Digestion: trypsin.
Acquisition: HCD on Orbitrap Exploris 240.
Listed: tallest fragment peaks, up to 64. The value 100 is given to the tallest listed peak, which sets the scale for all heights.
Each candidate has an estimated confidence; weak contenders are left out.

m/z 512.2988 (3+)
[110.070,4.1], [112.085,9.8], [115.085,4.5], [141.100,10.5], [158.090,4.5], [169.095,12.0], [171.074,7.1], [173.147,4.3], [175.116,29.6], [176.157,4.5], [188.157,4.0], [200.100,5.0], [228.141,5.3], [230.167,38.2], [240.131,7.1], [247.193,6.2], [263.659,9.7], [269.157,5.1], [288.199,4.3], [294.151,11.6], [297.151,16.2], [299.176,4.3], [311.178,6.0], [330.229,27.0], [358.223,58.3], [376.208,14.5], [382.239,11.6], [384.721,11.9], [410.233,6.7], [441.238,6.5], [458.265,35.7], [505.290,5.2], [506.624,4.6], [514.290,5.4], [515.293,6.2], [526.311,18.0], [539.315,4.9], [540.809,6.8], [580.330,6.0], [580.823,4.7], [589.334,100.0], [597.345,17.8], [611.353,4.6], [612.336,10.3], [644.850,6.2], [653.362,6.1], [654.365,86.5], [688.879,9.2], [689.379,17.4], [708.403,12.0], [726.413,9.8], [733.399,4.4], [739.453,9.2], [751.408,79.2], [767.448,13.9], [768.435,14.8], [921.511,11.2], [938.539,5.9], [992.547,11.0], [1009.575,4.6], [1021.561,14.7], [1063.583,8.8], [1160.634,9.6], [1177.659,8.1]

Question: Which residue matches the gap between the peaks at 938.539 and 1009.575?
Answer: The distance between the peaks is 71.036, which fits the residue mass of alanine (A), 71.037.

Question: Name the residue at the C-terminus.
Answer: R, arginine.

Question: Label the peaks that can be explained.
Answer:
m/z 112.085: imm R-NH3
m/z 141.100: int(PA-CO)
m/z 158.090: y1-NH3
m/z 169.095: int(PA)
m/z 175.116: y1
m/z 200.100: int(AAG)
m/z 230.167: tag ion
m/z 240.131: int(PAA)
m/z 297.151: int(PAAG)
m/z 311.178: int(PGR)
m/z 330.229: a1
m/z 358.223: b1
m/z 376.208: y7-NH3(2+)
m/z 384.721: y7(2+)
m/z 410.233: int(PAAGL)
m/z 441.238: y4-NH3
m/z 458.265: y4
m/z 505.290: y10(2+)
m/z 506.624: precursor-NH3(3+)
m/z 526.311: b3
m/z 539.315: b9(2+)
m/z 540.809: y11(2+)
m/z 580.823: y12-NH3(2+)
m/z 589.334: y12(2+)
m/z 597.345: b4
m/z 654.365: b5
m/z 739.453: a6
m/z 751.408: y7-NH3
m/z 767.448: b6
m/z 768.435: y7
m/z 921.511: y9-NH3
m/z 938.539: y9
m/z 992.547: y10-NH3
m/z 1009.575: y10
m/z 1063.583: y11-NH3
m/z 1160.634: y12-NH3
m/z 1177.659: y12

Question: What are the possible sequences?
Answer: (tmt)-QPAAGLPGRPVSR, probability 99%

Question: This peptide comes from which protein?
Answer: Microtubule-associated protein tau (Mapt, P10637), residues 333 to 345.

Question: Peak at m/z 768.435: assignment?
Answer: m/z 768.435 is due to y7, that is, the last 7 residues (PGRPVSR), charge 1+.

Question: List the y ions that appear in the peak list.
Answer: y1, y4, y7, y9, y10, y11 and y12.